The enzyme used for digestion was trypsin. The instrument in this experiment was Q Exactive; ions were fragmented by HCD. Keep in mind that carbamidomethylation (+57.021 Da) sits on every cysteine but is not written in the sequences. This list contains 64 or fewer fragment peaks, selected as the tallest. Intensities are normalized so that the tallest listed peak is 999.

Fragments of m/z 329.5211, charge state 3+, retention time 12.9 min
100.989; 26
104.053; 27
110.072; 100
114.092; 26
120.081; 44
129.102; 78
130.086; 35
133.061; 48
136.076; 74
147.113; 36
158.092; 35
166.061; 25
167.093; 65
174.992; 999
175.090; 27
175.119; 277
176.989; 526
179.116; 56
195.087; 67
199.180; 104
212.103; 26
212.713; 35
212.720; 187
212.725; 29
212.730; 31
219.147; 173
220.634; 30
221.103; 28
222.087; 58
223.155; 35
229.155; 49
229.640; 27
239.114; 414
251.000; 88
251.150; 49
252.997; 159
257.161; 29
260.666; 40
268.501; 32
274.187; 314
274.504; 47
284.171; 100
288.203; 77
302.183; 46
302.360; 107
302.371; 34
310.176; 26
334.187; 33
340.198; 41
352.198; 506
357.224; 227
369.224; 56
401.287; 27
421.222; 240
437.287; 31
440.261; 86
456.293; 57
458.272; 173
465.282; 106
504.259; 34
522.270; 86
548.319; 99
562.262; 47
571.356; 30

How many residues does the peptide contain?
It contains 8 residues.

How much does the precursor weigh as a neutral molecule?
Mass (neutral) 985.541 Da, computed as (m/z − 1.00728) × 3.

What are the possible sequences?
THLITM(+15.99)VR [99%]

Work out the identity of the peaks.
ion	m/z
imm(M)	104.05
imm(H)	110.07
y1-NH3	158.09
y1	175.12
b2-H2O	221.10
b2	239.11
y2-NH3	257.16
y2	274.19
b3-H2O	334.19
b3	352.20
y3-CH4SO	357.22
y3	421.22
a4	437.29
y4-CH4SO	458.27
b4	465.28
y4-H2O	504.26
y4	522.27
b5-H2O	548.32
y5-CH4SO	571.36

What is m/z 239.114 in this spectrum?
That's b2 at m/z 239.114, in other words the first 2 residues (TH), charge 1+.

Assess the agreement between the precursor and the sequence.
Error +3.6 ppm vs. calculated m/z 329.5199.

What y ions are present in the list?
y1, y2, y3 and y4.

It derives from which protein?
Large ribosomal subunit protein uL29 (rpmC, Q5ZYN5), residues 41 to 48.